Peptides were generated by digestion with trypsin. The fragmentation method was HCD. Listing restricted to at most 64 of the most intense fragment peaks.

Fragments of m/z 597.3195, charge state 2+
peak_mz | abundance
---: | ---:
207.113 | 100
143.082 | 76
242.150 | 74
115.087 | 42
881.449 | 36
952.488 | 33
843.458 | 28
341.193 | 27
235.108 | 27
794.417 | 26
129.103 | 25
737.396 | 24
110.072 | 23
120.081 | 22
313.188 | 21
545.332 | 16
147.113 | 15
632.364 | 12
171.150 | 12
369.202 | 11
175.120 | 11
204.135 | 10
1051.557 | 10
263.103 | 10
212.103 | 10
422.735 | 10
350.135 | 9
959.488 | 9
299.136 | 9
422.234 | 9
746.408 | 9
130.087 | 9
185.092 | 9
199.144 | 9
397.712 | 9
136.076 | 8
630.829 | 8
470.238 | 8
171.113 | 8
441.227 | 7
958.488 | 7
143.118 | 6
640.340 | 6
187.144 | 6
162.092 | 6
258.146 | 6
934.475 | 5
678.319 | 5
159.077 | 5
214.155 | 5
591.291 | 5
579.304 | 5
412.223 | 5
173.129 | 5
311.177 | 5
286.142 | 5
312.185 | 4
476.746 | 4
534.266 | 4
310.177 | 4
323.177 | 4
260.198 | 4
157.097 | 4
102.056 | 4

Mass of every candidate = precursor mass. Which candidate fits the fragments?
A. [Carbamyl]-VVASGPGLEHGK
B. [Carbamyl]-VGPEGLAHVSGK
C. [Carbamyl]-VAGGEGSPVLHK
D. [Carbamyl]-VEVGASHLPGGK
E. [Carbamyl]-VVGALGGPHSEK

Candidate A. The b and y ion matches total 17 for A, 4 for B, 3 for C, 5 for D and 6 for E.

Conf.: confident
Fragment matches:
- y1 +K, 147.113
- y2 +G, 204.135
- y3 +H, 341.193
- y4 +E, 470.238
- y6 +GL, 640.340
- y7 +P, 737.396
- y7 2+, 369.202
- y8 +G, 794.417
- y8 2+, 397.712
- y9 +S, 881.449
- y9 2+, 441.227
- y10 +A, 952.488
- y10 2+, 476.746
- y11 +V, 1051.557
- b1 +[Carbamyl]-V, 143.082
- b2 +V, 242.150
- b3 +A, 313.188
- y1-H2O, 129.103
- y1-NH3, 130.087
- y10-H2O, 934.475
- a1, 115.087
- a2, 214.155
- internal VA-CO, 143.118
- internal AS, 159.077
- internal VA, 171.113
- internal GPG, 212.103
- internal VAS, 258.146
- internal SGPG, 299.136
- internal PGLEH, 534.266
- internal PGLEHG, 591.291
- immonium E, 102.056
- immonium H, 110.072